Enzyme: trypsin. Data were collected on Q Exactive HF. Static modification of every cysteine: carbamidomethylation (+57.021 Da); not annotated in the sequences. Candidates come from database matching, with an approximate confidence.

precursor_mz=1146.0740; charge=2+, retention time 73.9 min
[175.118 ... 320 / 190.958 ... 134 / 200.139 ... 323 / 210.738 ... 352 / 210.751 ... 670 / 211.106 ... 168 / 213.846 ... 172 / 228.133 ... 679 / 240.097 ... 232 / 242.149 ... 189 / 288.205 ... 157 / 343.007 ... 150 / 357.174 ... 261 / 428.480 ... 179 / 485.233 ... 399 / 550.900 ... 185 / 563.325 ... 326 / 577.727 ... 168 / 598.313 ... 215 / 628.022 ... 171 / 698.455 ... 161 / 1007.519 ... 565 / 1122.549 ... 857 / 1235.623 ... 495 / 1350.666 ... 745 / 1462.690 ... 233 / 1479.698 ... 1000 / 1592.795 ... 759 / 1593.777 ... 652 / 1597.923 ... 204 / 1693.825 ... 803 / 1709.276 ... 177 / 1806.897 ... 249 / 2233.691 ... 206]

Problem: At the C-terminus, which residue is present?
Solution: The residue is arginine (R).

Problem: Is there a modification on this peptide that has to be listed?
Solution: The answer is no.

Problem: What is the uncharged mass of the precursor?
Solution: 2290.133 Da, i.e. (m/z − 1.00728) × 2.

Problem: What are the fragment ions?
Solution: 175.118 y1 | 288.205 y2 | 563.325 y4 | 1007.519 y9 | 1122.549 y10 | 1235.623 y11 | 1350.666 y12 | 1479.698 y13 | 1592.795 y14 | 1693.825 y15 | 1806.897 y16 | 228.133 b2 | 357.174 b3 | 485.233 b4 | 598.313 b5 | 1462.690 y13-NH3 | 211.106 b2-NH3 | 200.139 a2 | 242.149 int QL

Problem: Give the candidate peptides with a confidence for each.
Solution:
- NLEQLTLEDIDSSNGVQFIR (prob. 0.99)